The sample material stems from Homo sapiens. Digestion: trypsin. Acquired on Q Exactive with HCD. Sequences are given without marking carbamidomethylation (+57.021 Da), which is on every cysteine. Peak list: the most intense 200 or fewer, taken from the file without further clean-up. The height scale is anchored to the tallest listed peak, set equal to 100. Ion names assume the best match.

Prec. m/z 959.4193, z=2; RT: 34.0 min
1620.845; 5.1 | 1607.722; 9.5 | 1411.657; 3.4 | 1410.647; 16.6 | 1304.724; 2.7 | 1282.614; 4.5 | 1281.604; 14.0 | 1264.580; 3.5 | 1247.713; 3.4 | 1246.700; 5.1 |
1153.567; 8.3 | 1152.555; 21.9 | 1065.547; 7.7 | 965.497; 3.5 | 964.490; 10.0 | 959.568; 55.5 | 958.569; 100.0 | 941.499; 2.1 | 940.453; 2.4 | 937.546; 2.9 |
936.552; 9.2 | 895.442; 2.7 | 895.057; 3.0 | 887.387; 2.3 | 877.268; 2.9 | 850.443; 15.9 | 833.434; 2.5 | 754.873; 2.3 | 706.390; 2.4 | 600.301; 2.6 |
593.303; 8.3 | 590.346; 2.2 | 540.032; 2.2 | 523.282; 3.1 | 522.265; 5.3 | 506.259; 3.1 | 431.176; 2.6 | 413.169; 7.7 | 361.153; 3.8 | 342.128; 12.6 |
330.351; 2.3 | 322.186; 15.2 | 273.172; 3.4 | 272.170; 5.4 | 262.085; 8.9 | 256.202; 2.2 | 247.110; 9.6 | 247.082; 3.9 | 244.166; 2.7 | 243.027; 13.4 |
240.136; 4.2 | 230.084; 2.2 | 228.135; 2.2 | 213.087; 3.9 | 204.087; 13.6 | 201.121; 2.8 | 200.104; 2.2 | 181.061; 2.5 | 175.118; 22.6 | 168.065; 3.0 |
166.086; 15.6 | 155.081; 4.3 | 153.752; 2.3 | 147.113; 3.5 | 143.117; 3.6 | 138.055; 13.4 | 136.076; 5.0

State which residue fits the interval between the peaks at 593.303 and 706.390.
Taking the difference yields 113.087, in agreement with leucine or isoleucine (L/I), residue mass 113.084.

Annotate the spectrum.
* 175.118 = y1 +R
* 322.186 = y2 +F
* 522.265 = y4 +AE
* 593.303 = y5 +A
* 706.390 = y6 +L
* 850.443 = y8 +GS
* 964.490 = y9 +N
* 1065.547 = y10 +T
* 1152.555 = y11 +S
* 1281.604 = y12 +E
* 1410.647 = y13 +E
* 247.110 = b2 +VM(ox)
* 361.153 = b3 +N
* 1264.580 = y12-17
* 1607.722 = y15-64
* 201.121 = int(SL)
* 262.085 = int(M(ox)N)
* 965.497 = y9 M+1
* 1153.567 = y11 M+1
* 1282.614 = y12 M+1
* 1411.657 = y13 M+1

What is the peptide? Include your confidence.
VM(ox)NM(ox)EESTNGSLAAEFR, high

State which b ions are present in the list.
b2 and b3.